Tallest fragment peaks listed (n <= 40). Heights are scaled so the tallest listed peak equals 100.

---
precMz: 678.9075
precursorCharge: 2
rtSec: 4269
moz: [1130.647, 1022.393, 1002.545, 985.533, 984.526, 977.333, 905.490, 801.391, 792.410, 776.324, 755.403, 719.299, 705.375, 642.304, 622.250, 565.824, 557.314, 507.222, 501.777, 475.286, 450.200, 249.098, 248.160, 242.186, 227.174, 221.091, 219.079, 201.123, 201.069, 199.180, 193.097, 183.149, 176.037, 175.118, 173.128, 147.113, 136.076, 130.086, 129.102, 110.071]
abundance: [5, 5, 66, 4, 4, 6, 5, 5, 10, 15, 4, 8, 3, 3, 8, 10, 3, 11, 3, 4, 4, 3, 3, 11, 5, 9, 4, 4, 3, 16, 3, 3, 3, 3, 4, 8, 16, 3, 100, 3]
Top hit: ILKPISTENLTK
Confidence: confident
Next best: none in contention
Chemical formula: C61H109N15O19; Calculated monoisotopic mass: 1355.8024 Da; Explained intensity: 65%; Cleavages seen: 8 of 11; Organism: Saccharomyces cerevisiae; Observed mass: 1355.800 Da; Residues whose order the peaks leave open: T7-E8, N9-L10
Peak labels:
129.102: y1-H2O
130.086: y1-NH3
147.113: y1
199.180: a2
227.174: b2
248.160: y2
475.286: y4
501.777: y9++
557.314: y10-NH3++
565.824: y10++
642.304: int PISTEN
705.375: y6
792.410: y7
905.490: y8
984.526: y9-H2O
985.533: y9-H2O isotope
1002.545: y9
1130.647: y10

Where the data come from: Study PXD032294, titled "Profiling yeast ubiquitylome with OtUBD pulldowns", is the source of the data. Origin (species): Saccharomyces cerevisiae. Conditions of this sample: material: whole cell lysate, affinity pulldown eluate; medium: YPD; time: mid-exponential phase. The protease here was trypsin. Tandem mass spectra were obtained on Q Exactive.